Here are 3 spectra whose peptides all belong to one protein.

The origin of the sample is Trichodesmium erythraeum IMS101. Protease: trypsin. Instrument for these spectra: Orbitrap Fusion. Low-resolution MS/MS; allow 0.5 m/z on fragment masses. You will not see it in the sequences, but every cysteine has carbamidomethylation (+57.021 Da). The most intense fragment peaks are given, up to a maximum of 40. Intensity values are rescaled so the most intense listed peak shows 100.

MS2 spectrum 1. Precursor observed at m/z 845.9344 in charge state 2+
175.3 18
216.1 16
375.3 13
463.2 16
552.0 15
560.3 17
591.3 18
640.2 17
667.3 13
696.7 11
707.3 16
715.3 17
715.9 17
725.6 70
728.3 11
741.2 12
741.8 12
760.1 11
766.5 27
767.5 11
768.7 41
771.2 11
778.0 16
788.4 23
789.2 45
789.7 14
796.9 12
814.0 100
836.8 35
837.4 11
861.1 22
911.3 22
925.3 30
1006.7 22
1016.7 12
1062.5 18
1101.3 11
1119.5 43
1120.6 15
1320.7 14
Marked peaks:
ion	m/z
y1	175.3
a3	216.1
y3	375.3
y8^2+	463.2
y10^2+	560.3
b8	766.5
b8 isotope	767.5
y7	788.4
precursor-H2O^2+	836.8
y8	925.3
b10	1016.7
y9	1062.5
y10	1119.5
y10 isotope	1120.6
Possible peptides:
  GVSQSLGHHIANDTVR (confidence 0.99)

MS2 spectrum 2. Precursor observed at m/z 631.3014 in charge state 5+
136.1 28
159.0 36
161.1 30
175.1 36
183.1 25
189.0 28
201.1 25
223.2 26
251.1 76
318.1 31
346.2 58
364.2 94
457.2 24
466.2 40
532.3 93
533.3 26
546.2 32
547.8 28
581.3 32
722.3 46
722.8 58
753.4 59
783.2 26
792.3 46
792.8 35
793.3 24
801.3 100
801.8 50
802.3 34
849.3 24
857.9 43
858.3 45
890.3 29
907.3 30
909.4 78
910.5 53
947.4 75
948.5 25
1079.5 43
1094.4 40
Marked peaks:
ion	m/z
imm(Y)	136.1
y1	175.1
a2	223.2
b2	251.1
b3-H2O	346.2
b3	364.2
y3	466.2
b5	532.3
b5 isotope	533.3
y9^2+	547.8
y4	581.3
y12^2+	722.3
y6	753.4
y14^2+	801.3
y15-NH3^2+ or y15-H2O^2+	849.3
y15^2+	857.9
y7	890.3
y16^2+	907.3
b8	909.4
b8 isotope	910.5
y8	947.4
y8 isotope	948.5
b10	1079.5
y9	1094.4
Possible peptides:
  HIIPAFDDLGMEVIGTGYEFGHGDDYKR (confidence 0.99)

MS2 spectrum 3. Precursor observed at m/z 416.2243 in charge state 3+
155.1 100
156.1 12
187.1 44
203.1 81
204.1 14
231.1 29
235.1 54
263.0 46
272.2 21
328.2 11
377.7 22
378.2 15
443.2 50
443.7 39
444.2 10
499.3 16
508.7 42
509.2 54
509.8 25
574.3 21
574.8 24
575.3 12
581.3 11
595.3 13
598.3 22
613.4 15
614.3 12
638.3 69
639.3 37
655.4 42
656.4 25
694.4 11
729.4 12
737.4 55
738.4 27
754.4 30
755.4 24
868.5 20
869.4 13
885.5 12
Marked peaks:
ion	m/z
a2	203.1
b2	231.1
y2	272.2
y6^2+	328.2
y7^2+	377.7
y8^2+	443.2
y9^2+	509.2
y10^2+	574.8
y5-NH3	581.3
y5	598.3
y6	655.4
y7	754.4
y8-NH3	868.5
y8-NH3 isotope	869.4
y8	885.5
Possible peptides:
  VMMMVGGLRPR (confidence 0.99)

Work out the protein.
Nitrogenase protein alpha chain (nifD, O84929).

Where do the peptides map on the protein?
GVSQSLGHHIANDTVR (186-201), VMMMVGGLRPR (353-363), HIIPAFDDLGMEVIGTGYEFGHGDDYKR (364-391).

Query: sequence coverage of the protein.
Sequence coverage: 55/485 residues, 11%.